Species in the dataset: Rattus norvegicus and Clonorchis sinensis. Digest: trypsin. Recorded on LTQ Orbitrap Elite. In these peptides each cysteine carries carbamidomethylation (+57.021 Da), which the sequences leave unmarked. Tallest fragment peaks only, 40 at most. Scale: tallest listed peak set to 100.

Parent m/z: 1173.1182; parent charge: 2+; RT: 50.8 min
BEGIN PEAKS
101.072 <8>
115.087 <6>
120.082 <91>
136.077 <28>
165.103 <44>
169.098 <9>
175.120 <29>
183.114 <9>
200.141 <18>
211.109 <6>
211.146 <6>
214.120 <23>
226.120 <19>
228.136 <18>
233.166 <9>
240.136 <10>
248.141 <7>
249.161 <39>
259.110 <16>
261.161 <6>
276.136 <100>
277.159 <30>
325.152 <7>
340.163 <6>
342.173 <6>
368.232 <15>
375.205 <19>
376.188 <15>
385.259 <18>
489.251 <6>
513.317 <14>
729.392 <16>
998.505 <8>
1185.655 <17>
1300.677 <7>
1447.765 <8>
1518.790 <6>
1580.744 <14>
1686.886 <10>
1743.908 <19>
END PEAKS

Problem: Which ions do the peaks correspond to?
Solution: 101.072 -> imm(Q); 120.082 -> imm(F); 169.098 -> int. PA; 175.120 -> y1; 200.141 -> int. QV-CO; 211.146 -> int. PL; 214.120 -> int. VN; 226.120 -> int. QP; 228.136 -> int. QV; 240.136 -> int. PAA; 248.141 -> a2; 259.110 -> b2-NH3; 276.136 -> b2; 368.232 -> y3-NH3; 375.205 -> b3; 385.259 -> y3; 489.251 -> b4; 513.317 -> y4; 729.392 -> y6; 1185.655 -> y10; 1300.677 -> y11; 1447.765 -> y12; 1518.790 -> y13; 1686.886 -> y15; 1743.908 -> y16

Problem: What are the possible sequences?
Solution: FQVNIGPAAFDTLLESEQPLR (prob. 0.99)

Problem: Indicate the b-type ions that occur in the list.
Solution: b2, b3 and b4.